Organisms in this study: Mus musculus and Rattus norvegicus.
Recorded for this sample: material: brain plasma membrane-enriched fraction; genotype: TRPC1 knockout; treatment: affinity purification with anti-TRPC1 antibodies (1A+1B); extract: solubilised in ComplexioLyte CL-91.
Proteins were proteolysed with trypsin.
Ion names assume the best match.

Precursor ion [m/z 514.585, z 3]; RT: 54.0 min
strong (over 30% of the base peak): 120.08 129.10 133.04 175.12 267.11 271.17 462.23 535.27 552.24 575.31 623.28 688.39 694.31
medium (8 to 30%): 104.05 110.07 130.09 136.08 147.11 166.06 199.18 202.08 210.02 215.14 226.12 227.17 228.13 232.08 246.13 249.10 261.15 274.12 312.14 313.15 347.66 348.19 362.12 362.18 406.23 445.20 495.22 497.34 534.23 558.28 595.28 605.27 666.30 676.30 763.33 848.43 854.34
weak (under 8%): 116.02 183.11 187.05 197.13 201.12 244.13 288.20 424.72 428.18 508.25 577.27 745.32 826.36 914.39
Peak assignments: {"110.07": "imm H", "129.10": "y(1)-H2O", "130.09": "y(1)-NH3", "133.04": "imm C(cam)", "147.11": "y(1)", "166.06": "b(1)", "197.13": "internal TL-H2O", "199.18": "internal LL-CO", "202.08": "internal NS", "215.14": "internal TL", "227.17": "internal LL", "228.13": "internal LN", "232.08": "internal AC[+57.0215]", "244.13": "y(2)-NH3", "246.13": "internal C[+57.0215]L-CO", "249.10": "b(2)-H2O", "261.15": "y(2)", "267.11": "b(2)", "274.12": "internal C[+57.0215]L", "312.14": "b(6) 2+", "347.66": "b(7) 2+", "348.19": "y(3)", "362.18": "b(3)-H2O", "424.72": "y(7) 2+", "445.20": "y(4)-NH3", "462.23": "y(4)", "495.22": "b(4)", "534.23": "b(5)-H2O", "552.24": "b(5)", "558.28": "y(5)-NH3", "575.31": "y(5)", "595.28": "a(6)", "605.27": "b(6)-H2O", "623.28": "b(6)", "676.30": "b(7)-H2O", "688.39": "y(6)", "694.31": "b(7)", "826.36": "a(8)", "848.43": "y(7)", "854.34": "b(8)"}
Proposed peptide: [+27.9949]-HTLDGAAC[+57.0215]LLNSNK
Certainty: likely
Next best: HT[+27.9949]LDGAAC[+57.0215]LLNSNK [long shot]